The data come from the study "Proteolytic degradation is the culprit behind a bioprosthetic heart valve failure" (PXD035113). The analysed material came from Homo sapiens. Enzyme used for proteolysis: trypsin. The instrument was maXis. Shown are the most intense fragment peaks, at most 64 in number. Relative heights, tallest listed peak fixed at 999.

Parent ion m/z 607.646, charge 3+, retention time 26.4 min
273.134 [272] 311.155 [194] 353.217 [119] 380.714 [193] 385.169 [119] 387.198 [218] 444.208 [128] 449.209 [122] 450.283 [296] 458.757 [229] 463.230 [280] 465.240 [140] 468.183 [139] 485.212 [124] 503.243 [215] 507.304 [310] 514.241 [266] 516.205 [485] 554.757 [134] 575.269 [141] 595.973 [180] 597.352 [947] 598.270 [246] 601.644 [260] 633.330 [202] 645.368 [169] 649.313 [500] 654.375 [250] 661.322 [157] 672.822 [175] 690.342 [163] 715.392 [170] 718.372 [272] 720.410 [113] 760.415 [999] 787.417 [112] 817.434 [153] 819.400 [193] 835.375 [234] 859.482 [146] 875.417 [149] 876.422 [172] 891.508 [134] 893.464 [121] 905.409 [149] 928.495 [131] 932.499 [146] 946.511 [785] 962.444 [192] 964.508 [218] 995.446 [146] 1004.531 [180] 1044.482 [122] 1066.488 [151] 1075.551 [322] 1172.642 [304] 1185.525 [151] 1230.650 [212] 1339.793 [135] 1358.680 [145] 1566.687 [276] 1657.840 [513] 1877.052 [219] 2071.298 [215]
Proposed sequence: [+57.0215]-YKNWPESVYFFKR, very weak, 35%; alternatively YK[+57.0215]NWPESVYFFKR, very weak, 5%; alternatively anything else, weak, 60%
The site of the modification is ambiguous.
Assigned peaks (top candidate): y5++ (380.714), y3+ (450.283), b3+ (463.230), y7-NH3++ (465.240), y4+ (597.352), precursor-H2O+++ (601.644), b4+ (649.313), y5+ (760.415), y6+ (859.482), b6+ (875.417), y7-H2O+ (928.495), y7+ (946.511), b7+ (962.444), b8-NH3+ (1044.482), y8+ (1075.551), y10+ (1358.680)